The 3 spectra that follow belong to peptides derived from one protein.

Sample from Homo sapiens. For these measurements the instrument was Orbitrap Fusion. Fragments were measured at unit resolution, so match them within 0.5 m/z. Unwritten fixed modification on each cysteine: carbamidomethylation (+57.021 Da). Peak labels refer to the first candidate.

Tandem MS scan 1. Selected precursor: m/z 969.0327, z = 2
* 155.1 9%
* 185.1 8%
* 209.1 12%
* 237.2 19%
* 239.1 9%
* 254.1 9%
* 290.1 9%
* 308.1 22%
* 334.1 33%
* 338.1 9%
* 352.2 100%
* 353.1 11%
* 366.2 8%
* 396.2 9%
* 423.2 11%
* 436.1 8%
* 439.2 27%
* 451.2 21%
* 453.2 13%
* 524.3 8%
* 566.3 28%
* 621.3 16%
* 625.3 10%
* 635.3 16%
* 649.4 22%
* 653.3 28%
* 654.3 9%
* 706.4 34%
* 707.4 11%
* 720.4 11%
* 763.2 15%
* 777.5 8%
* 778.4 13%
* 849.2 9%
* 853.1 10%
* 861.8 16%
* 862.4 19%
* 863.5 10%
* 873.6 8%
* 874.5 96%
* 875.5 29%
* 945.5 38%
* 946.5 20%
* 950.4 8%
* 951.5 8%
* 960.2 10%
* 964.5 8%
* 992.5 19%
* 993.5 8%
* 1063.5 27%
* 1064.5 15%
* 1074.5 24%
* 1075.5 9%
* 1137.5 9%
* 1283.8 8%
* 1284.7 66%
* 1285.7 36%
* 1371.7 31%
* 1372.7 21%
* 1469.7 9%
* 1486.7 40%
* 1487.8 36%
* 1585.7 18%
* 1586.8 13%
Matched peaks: 155.1 is y1, 254.1 is y2, 439.2 is y4, 649.4 is y6, 706.4 is y7, 777.5 is y8, 874.5 is y9, 945.5 is y10, 1074.5 is y11, 1284.7 is y13, 1371.7 is y14, 1486.7 is y15, 1585.7 is y16, 862.4 is y17²⁺, 352.2 is b3, 451.2 is b4, 566.3 is b5, 653.3 is b6, 863.5 is b8, 992.5 is b9, 1063.5 is b10, 778.4 is b16²⁺, 237.2 is y2-NH3, 853.1 is y17-H2O²⁺, 334.1 is b3-H2O, 635.3 is b6-H2O, 423.2 is a4, 625.3 is a6, 964.5 is a9, 960.2 is parent-H2O²⁺, 353.1 is b3 isotope, 654.3 is b6 isotope, 707.4 is y7 isotope, 875.5 is y9 isotope, 946.5 is y10 isotope, 993.5 is b9 isotope, 1064.5 is b10 isotope, 1075.5 is y11 isotope, 1285.7 is y13 isotope, 1372.7 is y14 isotope, 1487.8 is y15 isotope, 1586.8 is y16 isotope
Top candidate: LTHVDSPLEAPAGPLGQVK(+8.01), 0.99

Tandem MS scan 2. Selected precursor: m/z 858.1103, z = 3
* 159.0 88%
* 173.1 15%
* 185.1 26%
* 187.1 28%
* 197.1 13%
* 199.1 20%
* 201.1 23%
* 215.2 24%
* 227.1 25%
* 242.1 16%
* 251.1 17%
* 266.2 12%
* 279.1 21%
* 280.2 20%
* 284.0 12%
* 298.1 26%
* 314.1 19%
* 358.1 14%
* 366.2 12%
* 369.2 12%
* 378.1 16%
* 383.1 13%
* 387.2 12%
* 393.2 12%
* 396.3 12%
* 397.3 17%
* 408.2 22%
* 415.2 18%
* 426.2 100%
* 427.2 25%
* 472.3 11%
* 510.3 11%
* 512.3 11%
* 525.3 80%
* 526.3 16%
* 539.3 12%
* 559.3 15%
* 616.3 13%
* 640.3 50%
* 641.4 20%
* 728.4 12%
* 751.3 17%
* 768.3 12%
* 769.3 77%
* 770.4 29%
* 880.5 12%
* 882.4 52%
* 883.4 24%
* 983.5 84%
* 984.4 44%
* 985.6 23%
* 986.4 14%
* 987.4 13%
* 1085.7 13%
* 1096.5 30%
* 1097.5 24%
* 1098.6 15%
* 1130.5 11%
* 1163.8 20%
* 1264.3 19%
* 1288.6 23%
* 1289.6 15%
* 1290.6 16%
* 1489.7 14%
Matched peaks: 185.1 is y1, 242.1 is y2, 426.2 is y4, 525.3 is y5, 640.3 is y6, 769.3 is y7, 882.4 is y8, 983.5 is y9, 1096.5 is y10, 215.2 is b2, 415.2 is b4, 1290.6 is b12, 408.2 is y4-H2O, 751.3 is y7-H2O, 197.1 is b2-H2O, 298.1 is b3-H2O, 397.3 is b4-H2O, 510.3 is b5-H2O, 187.1 is a2, 159.0 is imm. W, 427.2 is y4 isotope, 526.3 is y5 isotope, 641.4 is y6 isotope, 770.4 is y7 isotope, 883.4 is y8 isotope, 984.4 is y9 isotope, 1097.5 is y10 isotope
Top candidate: LTTVLNSGFLDEWLTLEDVPSGR(+10.01), 0.99

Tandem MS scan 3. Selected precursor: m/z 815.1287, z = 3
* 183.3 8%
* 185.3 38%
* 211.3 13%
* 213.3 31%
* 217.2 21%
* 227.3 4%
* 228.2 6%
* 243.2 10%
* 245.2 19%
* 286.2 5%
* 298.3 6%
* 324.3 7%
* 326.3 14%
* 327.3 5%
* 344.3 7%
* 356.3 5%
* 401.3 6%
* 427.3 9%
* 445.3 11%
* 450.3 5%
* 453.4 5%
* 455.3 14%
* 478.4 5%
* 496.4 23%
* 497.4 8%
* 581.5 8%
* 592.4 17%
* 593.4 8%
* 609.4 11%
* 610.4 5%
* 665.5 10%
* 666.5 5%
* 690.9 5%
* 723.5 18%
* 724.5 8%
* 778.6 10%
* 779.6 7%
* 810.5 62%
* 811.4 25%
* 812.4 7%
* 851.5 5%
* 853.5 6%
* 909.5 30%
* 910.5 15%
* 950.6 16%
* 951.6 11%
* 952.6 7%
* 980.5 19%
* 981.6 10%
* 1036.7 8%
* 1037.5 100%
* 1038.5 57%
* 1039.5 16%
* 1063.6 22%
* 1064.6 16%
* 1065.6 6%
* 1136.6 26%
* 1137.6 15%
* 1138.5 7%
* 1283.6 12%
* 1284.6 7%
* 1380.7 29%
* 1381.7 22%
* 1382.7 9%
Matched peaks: 445.3 is y3, 592.4 is y4, 723.5 is y5, 810.5 is y6, 909.5 is y7, 980.5 is y8, 1037.5 is y9, 1136.6 is y10, 1283.6 is y11, 1380.7 is y12, 690.9 is y12²⁺, 213.3 is b2, 326.3 is b3, 455.3 is b4, 228.2 is b4²⁺, 665.5 is b6, 778.6 is b7, 950.6 is b9, 1063.6 is b10, 185.3 is y1 or a2, 427.3 is y3-H2O or a4, 593.4 is y4 isotope, 666.5 is b6 isotope, 724.5 is y5 isotope, 811.4 is y6 isotope, 910.5 is y7 isotope, 951.6 is b9 isotope, 981.6 is y8 isotope, 1038.5 is y9 isotope, 1064.6 is b10 isotope, 1137.6 is y10 isotope, 1284.6 is y11 isotope, 1381.7 is y12 isotope
Top candidate: VILEPLIGDLPFVGAVSMFFIR(+10.01), 0.99

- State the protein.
  Extended synaptotagmin-1 (ESYT1, Q9BSJ8).

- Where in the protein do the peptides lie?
  VILEPLIGDLPFVGAVSMFFIR (245-266), LTTVLNSGFLDEWLTLEDVPSGR (738-760), LTHVDSPLEAPAGPLGQVK (958-976).

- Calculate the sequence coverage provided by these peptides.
  Sequence coverage: 64/1104 residues, 6%.